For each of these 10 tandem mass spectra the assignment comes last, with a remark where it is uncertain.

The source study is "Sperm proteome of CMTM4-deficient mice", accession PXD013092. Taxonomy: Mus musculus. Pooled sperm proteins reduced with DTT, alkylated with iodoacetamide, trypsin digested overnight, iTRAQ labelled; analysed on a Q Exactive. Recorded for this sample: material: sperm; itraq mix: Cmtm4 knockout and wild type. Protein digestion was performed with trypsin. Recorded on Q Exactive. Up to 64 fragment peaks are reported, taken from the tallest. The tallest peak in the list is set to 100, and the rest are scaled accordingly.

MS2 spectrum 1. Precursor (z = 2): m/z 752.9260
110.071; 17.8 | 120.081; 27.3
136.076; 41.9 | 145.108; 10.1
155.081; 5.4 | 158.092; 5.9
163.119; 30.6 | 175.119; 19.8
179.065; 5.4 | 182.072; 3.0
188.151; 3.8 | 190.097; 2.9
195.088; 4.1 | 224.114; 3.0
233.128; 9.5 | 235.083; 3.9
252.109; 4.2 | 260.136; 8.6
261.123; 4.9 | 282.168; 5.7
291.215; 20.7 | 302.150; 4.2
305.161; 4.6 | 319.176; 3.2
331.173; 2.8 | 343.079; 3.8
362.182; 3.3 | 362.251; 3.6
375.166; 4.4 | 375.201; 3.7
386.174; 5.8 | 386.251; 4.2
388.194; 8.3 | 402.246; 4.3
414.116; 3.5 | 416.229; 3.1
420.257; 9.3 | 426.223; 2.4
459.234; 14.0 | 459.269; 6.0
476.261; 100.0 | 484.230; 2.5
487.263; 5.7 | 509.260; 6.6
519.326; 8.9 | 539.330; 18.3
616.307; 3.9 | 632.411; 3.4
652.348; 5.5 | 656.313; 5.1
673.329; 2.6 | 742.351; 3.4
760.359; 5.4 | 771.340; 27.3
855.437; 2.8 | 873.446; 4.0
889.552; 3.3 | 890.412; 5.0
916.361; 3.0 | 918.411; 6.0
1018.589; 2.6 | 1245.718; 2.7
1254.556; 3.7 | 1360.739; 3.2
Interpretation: (itraq4)-N(deam)AGVEGSLIVEK(itraq4) (confidence 99%)
Calculated monoisotopic mass: 1503.8388 Da; Mass error: -0.9 ppm; Protein: 60 kDa heat shock protein, mitochondrial (Hspd1, P63038); Organism: Mus musculus; Order not fixed by the main ion series: none
Fragment matches: {"291.215": "y1", "145.108": "intact tag", "420.257": "y2", "519.326": "y3", "260.136": "b1", "388.194": "b3", "459.269": "a4", "487.263": "b4", "760.359": "b7", "402.246": "y2-H2O", "873.446": "b8", "616.307": "b5", "632.411": "y4", "742.351": "b7-H2O", "889.552": "y7", "331.173": "b2", "855.437": "b8-H2O", "1245.718": "y11", "1018.589": "y8", "673.329": "b6"}

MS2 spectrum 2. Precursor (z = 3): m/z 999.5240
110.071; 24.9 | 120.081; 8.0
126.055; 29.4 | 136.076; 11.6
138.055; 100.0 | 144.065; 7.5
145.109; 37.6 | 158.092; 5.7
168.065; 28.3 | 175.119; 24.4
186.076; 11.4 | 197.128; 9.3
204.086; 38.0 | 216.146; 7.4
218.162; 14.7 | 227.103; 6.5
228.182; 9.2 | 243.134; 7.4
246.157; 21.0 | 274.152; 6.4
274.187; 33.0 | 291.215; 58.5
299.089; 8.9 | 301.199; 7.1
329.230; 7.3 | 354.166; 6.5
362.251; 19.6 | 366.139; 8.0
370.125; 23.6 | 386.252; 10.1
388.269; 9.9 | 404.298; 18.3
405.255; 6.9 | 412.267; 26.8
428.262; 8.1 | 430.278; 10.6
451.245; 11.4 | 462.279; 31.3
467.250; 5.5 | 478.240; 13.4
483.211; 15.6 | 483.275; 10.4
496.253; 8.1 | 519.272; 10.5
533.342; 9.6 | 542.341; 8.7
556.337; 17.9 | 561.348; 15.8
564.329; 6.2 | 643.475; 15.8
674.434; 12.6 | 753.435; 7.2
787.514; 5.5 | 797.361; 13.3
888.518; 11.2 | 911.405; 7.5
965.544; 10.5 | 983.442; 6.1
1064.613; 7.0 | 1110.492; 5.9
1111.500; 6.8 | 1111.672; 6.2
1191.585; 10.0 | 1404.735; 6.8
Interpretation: (itraq4)-K(itraq4)AYWQVHMDQLEVGNELTLC(cam)K(itraq4) with an M+2 precursor (confidence 70%)
Fragment matches: {"291.215": "y1", "145.109": "intact tag", "274.187": "y1-NH3", "110.071": "imm H", "136.076": "imm Y", "451.245": "y2", "965.544": "b5", "483.275": "b5^2", "1064.613": "b6", "274.152": "y3-NH3^2", "564.329": "y3"}

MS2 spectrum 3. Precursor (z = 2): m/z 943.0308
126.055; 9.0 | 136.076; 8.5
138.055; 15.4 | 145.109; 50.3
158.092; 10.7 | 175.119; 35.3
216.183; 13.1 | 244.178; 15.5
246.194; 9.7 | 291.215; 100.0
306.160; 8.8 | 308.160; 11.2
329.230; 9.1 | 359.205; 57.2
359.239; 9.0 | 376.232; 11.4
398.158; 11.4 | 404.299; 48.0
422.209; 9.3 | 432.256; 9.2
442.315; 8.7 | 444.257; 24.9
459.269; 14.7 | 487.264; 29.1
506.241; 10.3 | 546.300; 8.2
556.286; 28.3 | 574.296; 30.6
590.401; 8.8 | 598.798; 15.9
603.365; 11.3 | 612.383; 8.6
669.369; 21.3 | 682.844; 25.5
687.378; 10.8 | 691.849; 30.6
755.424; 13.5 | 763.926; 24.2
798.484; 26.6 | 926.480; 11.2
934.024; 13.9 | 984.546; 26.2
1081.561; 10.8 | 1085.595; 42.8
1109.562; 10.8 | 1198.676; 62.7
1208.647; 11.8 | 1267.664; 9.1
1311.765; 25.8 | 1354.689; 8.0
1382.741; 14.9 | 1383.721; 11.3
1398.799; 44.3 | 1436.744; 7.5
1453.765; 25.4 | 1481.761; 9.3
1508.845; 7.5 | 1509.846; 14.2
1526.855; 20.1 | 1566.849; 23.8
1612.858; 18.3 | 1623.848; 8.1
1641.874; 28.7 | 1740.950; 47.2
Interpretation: (itraq4)-VDQSILTGESVSVIK(itraq4) with a sodium ion in place of a proton (+21.982 Da) (unlocalised) (confidence 90%)
Fragment matches: {"291.215": "y1", "1198.676": "y10", "359.205": "b2", "145.109": "intact tag", "404.299": "y2", "1398.799": "y12", "1085.595": "y9", "574.296": "b4", "487.264": "b3", "1641.874": "y14", "556.286": "b4-H2O", "984.546": "y8", "1311.765": "y11", "1453.765": "a13", "763.926": "y13^2", "669.369": "b5-H2O", "1526.855": "y13", "244.178": "b1", "459.269": "a3", "934.024": "p-H2O^2", "755.424": "y13-NH3^2", "216.183": "a1", "687.378": "b5", "1081.561": "a9", "1109.562": "b9", "1481.761": "b13", "590.401": "y4", "546.300": "a4", "1508.845": "y13-H2O"}

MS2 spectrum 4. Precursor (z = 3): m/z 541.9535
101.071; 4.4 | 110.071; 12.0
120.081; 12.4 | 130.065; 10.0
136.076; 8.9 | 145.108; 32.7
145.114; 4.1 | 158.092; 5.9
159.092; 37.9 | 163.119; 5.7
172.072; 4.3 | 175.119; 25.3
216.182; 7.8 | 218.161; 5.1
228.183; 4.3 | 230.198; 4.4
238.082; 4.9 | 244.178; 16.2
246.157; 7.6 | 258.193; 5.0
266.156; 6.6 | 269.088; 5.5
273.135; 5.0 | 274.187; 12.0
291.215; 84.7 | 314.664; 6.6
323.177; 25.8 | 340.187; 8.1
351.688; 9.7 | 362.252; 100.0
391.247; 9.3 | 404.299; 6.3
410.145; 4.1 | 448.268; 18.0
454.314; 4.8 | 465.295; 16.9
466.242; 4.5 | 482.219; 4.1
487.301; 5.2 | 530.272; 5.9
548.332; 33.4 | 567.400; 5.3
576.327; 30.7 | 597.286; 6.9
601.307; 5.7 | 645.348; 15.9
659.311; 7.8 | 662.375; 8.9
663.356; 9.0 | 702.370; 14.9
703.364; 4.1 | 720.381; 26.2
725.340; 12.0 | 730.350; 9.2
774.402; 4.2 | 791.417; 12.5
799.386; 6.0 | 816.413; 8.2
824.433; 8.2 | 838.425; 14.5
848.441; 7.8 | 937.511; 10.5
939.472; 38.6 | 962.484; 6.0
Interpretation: (itraq4)-VFGQSGAGNNWAK(itraq4) (confidence 99%)
Calculated monoisotopic mass: 1622.8409 Da; Mass error: -1.4 ppm; Order not fixed by the main ion series: none
Fragment matches: {"362.252": "y2", "291.215": "y1", "159.092": "imm W", "548.332": "y3", "145.108": "intact tag", "576.327": "b4", "720.381": "b6", "323.177": "y4-NH3^2", "448.268": "b3", "244.178": "b1", "645.348": "b5-H2O", "702.370": "b6-H2O", "791.417": "b7", "120.081": "imm F", "274.187": "y1-NH3", "391.247": "b2", "663.356": "b5", "662.375": "y4", "816.413": "y6-NH3", "216.182": "a1", "848.441": "b8", "266.156": "y3-NH3^2", "962.484": "b9", "101.071": "imm Q", "172.072": "internal GN"}

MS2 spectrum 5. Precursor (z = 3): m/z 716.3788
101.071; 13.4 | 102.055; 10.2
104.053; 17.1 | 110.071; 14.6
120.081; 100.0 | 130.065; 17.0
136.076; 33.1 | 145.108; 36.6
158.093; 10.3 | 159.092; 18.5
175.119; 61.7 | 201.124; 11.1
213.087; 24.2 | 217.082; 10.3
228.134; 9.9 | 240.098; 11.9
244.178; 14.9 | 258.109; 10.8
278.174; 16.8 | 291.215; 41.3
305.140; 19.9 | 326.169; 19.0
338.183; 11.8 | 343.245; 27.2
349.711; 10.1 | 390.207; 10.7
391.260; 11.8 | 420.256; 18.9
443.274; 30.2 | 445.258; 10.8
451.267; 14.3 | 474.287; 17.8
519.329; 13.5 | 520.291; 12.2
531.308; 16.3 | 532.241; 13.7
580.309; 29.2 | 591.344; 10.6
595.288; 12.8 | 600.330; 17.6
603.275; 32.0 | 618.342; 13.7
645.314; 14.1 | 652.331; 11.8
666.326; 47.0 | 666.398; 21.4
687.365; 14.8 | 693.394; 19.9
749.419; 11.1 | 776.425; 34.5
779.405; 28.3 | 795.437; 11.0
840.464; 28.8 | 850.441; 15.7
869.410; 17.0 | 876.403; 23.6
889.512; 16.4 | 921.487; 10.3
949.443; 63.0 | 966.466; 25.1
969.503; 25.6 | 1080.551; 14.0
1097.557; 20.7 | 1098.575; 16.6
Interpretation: (itraq4)-AYSEALAAFGN(deam)GALFVEK(itraq4) (confidence 90%)
Calculated monoisotopic mass: 2146.1190 Da; Mass error: -2.1 ppm; Order not fixed by the main ion series: A1-E4, F9-L14
Fragment matches: {"120.081": "imm F", "666.326": "b5", "291.215": "y1", "136.076": "imm Y", "779.405": "b6", "666.398": "y4", "420.256": "y2", "850.441": "b7", "519.329": "y3", "595.288": "b4", "921.487": "b8", "102.055": "imm E"}

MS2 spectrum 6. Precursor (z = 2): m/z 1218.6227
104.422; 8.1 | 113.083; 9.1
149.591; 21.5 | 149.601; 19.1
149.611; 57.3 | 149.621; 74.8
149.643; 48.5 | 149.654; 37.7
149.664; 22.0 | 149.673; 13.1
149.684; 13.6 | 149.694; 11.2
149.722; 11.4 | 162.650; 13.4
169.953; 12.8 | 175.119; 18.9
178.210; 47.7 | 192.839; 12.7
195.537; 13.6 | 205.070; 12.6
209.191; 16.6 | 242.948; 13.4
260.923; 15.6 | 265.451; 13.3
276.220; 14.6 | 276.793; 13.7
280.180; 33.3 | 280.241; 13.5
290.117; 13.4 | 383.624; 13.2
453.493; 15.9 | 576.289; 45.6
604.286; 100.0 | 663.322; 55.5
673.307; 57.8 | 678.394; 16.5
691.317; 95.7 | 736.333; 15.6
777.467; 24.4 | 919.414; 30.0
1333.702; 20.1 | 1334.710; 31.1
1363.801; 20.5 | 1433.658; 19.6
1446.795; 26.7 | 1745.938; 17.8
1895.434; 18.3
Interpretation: (itraq4)-Q(-nh3)GQYSPMAIEEQVAVIYAGVR (confidence 20%); else (itraq4)-QGQ(-nh3)YSPMAIEEQVAVIYAGVR (confidence 20%)
These differ only in where the modification sits.
Fragment matches under the best match: {"604.286": "b4", "691.317": "b5", "673.307": "b5-H2O", "663.322": "a5", "576.289": "a4", "1334.710": "y12 13C", "919.414": "b7", "1446.795": "y13", "777.467": "y7", "1333.702": "y12", "175.119": "y1", "1745.938": "y16", "678.394": "y6"}

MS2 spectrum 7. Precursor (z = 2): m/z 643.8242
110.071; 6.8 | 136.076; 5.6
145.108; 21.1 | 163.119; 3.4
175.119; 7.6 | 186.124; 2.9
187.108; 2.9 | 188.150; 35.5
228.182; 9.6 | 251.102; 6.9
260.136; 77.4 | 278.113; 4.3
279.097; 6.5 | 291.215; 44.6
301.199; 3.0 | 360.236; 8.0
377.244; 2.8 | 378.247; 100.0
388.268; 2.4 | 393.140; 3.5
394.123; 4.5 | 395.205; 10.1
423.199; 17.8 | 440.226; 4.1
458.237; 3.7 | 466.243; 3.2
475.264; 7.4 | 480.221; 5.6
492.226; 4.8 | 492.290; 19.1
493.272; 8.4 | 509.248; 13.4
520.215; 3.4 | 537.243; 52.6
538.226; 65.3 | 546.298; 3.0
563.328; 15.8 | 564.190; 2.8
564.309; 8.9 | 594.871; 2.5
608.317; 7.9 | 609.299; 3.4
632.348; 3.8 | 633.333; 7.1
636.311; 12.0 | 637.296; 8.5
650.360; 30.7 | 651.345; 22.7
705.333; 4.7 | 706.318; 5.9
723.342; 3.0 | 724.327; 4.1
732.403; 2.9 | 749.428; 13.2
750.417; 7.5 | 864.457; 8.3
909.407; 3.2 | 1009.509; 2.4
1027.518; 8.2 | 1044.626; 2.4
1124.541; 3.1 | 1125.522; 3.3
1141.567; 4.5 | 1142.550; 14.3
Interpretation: (itraq4)-DYN(deam)VSANSK(itraq4) (confidence 95%)
Calculated monoisotopic mass: 1285.6394 Da; Mass error: -4.3 ppm; Protein: L-lactate dehydrogenase C chain (Ldhc, P00342); Organism: Mus musculus; Order not fixed by the main ion series: none
Fragment matches: {"378.247": "y2", "260.136": "b1", "538.226": "b3", "291.215": "y1", "650.360": "y5", "145.108": "intact tag", "492.290": "y3", "423.199": "b2", "563.328": "y4", "749.428": "y6", "395.205": "a2", "637.296": "b4", "864.457": "y7", "1027.518": "y8", "360.236": "y2-H2O", "475.264": "y3-NH3", "633.333": "y5-NH3", "251.102": "internal YN(deam)-CO", "279.097": "internal YN(deam)", "706.318": "b5-H2O", "136.076": "imm Y", "724.327": "b5", "632.348": "y5-H2O", "520.215": "b3-H2O", "609.299": "a4", "909.407": "b7", "546.298": "y4-NH3", "732.403": "y6-NH3", "187.108": "internal VS", "1009.509": "y8-H2O"}

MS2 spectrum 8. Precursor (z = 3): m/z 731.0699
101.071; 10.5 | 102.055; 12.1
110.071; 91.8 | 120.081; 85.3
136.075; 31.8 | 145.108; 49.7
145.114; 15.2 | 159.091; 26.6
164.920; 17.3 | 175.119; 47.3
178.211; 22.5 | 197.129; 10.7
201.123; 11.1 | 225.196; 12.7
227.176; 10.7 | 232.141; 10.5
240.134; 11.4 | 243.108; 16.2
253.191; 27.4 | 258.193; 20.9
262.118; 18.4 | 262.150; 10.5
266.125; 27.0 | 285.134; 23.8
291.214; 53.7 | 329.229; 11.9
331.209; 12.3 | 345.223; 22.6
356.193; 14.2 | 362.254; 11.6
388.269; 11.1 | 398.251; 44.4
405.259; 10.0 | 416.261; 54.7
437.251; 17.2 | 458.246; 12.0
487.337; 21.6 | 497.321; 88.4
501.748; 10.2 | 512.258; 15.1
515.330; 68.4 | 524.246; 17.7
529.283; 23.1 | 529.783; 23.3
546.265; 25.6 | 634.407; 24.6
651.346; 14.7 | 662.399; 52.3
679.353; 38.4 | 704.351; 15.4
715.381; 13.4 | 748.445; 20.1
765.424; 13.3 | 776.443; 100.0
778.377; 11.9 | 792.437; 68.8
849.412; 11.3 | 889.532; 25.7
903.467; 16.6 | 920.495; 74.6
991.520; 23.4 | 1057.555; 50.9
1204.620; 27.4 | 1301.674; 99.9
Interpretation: (itraq4)-LASVFNIPFHQINQVYR with an M+1 precursor (confidence 99%)
Calculated monoisotopic mass: 2189.1867 Da; Protein: Upstream-binding protein 1 (Ubp1, Q811S7); Organism: Mus musculus; Order not fixed by the main ion series: N13-Q14, V15-Y16
Fragment matches: {"776.443": "b6", "1301.674": "y10", "110.071": "imm H", "497.321": "b4-H2O", "120.081": "imm F", "920.495": "y7", "792.437": "y6", "515.330": "b4", "416.261": "b3", "662.399": "b5", "1057.555": "y8", "145.108": "intact tag", "175.119": "y1", "398.251": "b3-H2O", "679.353": "y5", "136.075": "imm Y", "1204.620": "y9", "266.125": "internal HQ", "889.532": "b7", "634.407": "a5", "285.134": "internal FH", "529.783": "y8^2 13C", "529.283": "y8^2", "487.337": "a4", "258.193": "b1", "748.445": "a6", "262.118": "internal FN", "437.251": "y3", "903.467": "y7-NH3", "243.108": "internal NQ", "651.346": "y10^2", "356.193": "internal QIN", "329.229": "b2", "388.269": "a3", "101.071": "imm Q"}

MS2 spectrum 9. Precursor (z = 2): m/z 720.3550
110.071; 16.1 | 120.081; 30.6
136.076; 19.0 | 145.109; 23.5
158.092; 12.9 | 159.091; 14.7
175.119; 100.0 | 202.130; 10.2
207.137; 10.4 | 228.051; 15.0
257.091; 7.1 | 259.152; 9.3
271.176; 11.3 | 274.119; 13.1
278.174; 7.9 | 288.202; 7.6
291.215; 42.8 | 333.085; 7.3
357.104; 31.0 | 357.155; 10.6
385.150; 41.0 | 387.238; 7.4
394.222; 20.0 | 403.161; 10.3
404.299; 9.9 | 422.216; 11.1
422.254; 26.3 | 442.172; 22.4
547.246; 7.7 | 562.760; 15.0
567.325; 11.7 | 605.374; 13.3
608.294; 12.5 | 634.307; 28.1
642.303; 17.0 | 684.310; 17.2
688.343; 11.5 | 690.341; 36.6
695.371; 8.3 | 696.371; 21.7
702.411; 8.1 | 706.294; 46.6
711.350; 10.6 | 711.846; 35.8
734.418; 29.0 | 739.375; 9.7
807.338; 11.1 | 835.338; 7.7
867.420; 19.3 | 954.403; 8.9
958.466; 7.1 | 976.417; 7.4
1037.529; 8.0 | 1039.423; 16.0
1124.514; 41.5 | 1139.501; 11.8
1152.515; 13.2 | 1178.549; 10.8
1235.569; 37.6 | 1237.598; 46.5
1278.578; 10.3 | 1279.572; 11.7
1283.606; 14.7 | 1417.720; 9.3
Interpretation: (itraq4)-GGYFDEFGIIR with a sodium ion in place of a proton (+21.982 Da); the site is not settled (confidence 90%)
Fragment matches: {"175.119": "y1", "706.294": "b5", "1124.514": "a9", "711.846": "p-NH3^2", "120.081": "imm F", "734.418": "y6", "145.109": "intact tag", "394.222": "a3", "136.076": "imm Y", "1039.423": "b8", "605.374": "y5", "1152.515": "b9", "158.092": "y1-NH3", "271.176": "y2-NH3", "807.338": "a6", "422.216": "b3", "711.350": "p-H2O^2", "202.130": "b1", "259.152": "b2", "835.338": "b6", "288.202": "y2"}

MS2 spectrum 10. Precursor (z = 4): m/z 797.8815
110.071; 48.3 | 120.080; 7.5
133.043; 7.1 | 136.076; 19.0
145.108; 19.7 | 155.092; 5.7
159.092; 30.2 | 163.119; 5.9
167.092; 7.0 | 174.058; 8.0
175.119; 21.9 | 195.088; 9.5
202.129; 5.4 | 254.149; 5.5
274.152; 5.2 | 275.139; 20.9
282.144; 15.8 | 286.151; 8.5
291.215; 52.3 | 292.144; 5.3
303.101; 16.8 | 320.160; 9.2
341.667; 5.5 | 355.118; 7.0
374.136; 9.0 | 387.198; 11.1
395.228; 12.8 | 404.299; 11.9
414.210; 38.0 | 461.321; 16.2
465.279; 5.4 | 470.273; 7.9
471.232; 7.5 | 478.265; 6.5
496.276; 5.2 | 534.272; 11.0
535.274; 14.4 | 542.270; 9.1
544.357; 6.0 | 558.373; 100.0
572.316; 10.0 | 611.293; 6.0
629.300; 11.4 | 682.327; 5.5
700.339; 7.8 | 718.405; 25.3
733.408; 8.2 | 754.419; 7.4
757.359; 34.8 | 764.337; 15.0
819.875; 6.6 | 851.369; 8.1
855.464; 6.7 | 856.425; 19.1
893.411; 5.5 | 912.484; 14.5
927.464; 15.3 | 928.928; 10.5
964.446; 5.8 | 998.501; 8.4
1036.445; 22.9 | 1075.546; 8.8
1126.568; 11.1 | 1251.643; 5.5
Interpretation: (itraq4)-GPN(deam)GASAGVAAQHSQC(cam)FAAWYGHC(cam)PGLK(itraq4) (confidence 98%)
Calculated monoisotopic mass: 3187.4960 Da; Mass error: +0.3 ppm; Protein: Pyruvate dehydrogenase E1 component subunit beta, mitochondrial (Pdhb, Q9D051); Organism: Mus musculus; Order not fixed by the main ion series: P2-N3, H13-C16
Fragment matches: {"558.373": "y4", "291.215": "y1", "110.071": "imm H", "414.210": "b3", "757.359": "b8", "159.092": "imm W", "718.405": "y5", "145.108": "intact tag", "856.425": "b9", "136.076": "imm Y", "461.321": "y3", "927.464": "b10", "912.484": "y7", "404.299": "y2", "629.300": "b6", "1126.568": "b12", "928.928": "b18^2", "195.088": "internal GH", "542.270": "b5", "1075.546": "y8", "998.501": "b11", "700.339": "b7", "471.232": "b4", "120.080": "imm F", "133.043": "imm C(cam)", "167.092": "internal GH-CO", "355.118": "internal GHC(cam)", "855.464": "y6", "819.875": "b16^2", "611.293": "b6-H2O", "964.446": "b19^2", "682.327": "b7-H2O", "893.411": "b17^2", "202.129": "b1"}